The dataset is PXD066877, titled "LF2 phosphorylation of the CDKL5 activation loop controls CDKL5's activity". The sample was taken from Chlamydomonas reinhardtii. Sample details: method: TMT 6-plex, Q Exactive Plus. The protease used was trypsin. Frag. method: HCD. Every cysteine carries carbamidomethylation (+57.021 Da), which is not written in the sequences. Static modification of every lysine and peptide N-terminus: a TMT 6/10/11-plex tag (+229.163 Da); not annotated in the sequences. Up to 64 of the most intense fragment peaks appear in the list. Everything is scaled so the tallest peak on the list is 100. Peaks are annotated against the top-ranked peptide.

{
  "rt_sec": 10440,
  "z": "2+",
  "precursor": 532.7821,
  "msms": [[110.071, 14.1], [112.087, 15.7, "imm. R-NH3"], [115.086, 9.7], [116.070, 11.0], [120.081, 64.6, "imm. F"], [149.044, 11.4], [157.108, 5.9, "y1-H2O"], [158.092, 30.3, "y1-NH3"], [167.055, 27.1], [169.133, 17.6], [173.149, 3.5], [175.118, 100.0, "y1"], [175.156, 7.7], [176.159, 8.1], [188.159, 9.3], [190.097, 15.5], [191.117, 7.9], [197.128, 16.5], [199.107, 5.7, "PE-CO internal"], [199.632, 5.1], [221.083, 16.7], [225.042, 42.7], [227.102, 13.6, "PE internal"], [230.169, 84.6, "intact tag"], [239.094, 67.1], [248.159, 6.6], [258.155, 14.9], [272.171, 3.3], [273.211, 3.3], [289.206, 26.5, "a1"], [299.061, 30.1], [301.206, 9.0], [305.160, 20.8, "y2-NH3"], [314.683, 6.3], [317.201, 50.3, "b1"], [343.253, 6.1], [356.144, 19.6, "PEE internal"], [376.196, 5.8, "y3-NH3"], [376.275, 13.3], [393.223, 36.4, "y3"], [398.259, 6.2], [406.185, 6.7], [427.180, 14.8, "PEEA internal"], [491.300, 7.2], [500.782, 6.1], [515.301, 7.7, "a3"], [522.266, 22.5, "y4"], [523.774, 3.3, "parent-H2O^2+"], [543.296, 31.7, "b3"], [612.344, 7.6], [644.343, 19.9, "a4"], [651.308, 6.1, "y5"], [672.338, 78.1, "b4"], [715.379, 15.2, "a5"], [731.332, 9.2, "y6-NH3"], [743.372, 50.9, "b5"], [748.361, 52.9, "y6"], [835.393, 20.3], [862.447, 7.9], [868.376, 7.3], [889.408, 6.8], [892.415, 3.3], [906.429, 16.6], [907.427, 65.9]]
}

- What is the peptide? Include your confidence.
  SPEEAFR
Probability correct: 99%

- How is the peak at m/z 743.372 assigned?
  At m/z 743.372: b5, corresponding to the first 5 residues (SPEEA), charge 1+.